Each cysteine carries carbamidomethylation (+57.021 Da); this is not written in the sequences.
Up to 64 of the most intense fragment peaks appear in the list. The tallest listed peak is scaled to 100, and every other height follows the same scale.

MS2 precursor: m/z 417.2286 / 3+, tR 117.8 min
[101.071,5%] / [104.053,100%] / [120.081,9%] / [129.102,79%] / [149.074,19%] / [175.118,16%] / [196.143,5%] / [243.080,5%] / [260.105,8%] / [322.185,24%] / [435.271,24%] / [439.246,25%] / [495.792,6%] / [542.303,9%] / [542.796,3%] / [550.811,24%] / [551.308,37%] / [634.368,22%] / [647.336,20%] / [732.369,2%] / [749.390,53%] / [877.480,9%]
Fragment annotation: y1 175.118, y2 322.185, y3 435.271, y5 634.368, y6 749.390, y7 877.480, y7 2+ 439.246, y8 2+ 495.792, b2 260.105, y6-NH3 732.369, y9-H2O 2+ 550.811, y9-NH3 2+ 551.308, b2-NH3 243.080, imm. Q 101.071, imm. M 104.053, imm. F 120.081
Candidate sequences:
1. MQLKDAQLFR [high, 99%]
Modifications: none; Precursor error: -0.7 ppm; Intensity explained: 73%; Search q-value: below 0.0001; Taxon: Pseudomonas putida; Neutral mass: 1248.664 Da

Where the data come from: In terms of species, the sample is from Pseudomonas putida KT2440. Recorded for this sample: strain: PaW85 (KT2440 isogenic); material: whole cells; genotype: wild type; medium: M9 glucose + casamino acids; time: mid-log phase. The protein sample was treated with trypsin for digestion. Tandem mass spectra were obtained on LTQ Orbitrap XL.